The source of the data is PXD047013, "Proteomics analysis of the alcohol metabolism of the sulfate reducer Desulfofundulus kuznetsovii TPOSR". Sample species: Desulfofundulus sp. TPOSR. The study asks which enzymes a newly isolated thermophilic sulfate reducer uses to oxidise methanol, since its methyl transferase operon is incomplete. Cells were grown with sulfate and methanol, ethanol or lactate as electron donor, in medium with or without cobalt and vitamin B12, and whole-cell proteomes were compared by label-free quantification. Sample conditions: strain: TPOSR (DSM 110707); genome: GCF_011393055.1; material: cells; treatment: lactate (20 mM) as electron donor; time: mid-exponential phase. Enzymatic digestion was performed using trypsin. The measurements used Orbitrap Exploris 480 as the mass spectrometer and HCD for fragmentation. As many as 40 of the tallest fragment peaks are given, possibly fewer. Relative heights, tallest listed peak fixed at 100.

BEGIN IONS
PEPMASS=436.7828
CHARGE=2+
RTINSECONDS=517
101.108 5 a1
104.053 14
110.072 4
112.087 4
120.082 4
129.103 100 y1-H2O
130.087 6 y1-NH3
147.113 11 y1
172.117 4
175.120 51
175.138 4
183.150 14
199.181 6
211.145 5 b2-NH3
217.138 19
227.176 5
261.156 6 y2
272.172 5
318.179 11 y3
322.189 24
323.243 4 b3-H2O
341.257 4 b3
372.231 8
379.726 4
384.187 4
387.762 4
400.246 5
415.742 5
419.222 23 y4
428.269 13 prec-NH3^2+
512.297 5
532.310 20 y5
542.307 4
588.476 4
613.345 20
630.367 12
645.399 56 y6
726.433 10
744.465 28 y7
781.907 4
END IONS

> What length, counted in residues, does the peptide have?
It contains 8 residues.

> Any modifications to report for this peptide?
None.

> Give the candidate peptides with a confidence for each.
KVILTGNK
Match probability: 0.99

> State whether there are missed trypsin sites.
1; cleavage was missed after K1.